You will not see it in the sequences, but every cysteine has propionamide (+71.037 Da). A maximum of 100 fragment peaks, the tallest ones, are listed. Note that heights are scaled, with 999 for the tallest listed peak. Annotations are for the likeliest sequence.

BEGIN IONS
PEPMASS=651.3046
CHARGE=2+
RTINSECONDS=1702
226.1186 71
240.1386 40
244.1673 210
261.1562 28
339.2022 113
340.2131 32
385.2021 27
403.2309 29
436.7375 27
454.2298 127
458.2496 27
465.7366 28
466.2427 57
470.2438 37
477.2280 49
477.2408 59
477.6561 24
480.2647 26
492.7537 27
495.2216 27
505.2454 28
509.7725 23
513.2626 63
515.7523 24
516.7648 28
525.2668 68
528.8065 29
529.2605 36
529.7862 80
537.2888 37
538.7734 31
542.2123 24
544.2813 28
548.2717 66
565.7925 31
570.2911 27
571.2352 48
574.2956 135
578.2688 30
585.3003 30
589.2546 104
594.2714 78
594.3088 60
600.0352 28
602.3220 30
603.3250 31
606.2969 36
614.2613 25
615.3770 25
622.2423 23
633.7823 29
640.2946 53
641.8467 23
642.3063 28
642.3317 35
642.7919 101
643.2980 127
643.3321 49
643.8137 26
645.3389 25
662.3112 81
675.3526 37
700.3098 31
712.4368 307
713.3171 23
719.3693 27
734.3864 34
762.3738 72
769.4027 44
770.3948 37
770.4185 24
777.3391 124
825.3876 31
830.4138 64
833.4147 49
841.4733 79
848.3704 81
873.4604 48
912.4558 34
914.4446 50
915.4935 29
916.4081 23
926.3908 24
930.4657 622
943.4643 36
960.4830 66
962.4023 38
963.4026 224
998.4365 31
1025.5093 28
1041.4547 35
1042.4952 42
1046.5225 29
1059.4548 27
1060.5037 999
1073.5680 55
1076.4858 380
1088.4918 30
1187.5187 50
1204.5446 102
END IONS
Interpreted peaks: 1076.4858 (y10), 963.4026 (y9), 454.2298 (b4), 643.2980 (precursor-NH3++ 13C), 777.3391 (y7), 339.2022 (b3), 1204.5446 (y11), 642.7919 (precursor-NH3++), 662.3112 (y6), 848.3704 (y8), 226.1186 (b2), 525.2668 (b5), 548.2717 (y5), 640.2946 (b6), 1187.5187 (y11-NH3), 477.2280 (y4), 1041.4547 (b10), 261.1562 (y2), 1059.4548 (y10-NH3)
Assignment: PQIDADNATDNK (prob. 0.99)
Mods: none | Chemical formula: C52H84N16O23 | Precursor error: +3.9 ppm | Backbone bonds with an ion: 9 of 11 | Protein: Kinesin-like protein KIF21A (KIF21A, Q7Z4S6) | Protein positions: 241-252 | Taxon: Homo sapiens | Neutral mass: 1300.595 Da | Stretches of unproven order: T9-D10, N11-K12

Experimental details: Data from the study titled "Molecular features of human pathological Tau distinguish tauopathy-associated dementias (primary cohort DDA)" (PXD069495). Sample organism: Homo sapiens. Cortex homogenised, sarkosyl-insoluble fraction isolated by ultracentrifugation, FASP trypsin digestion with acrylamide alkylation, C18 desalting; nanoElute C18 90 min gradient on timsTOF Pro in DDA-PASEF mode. Sample details: material: cerebral cortex; clinical group: chronic traumatic encephalopathy; extract: sarkosyl-insoluble fraction. Proteolysis: trypsin. Recorded on timsTOF Pro.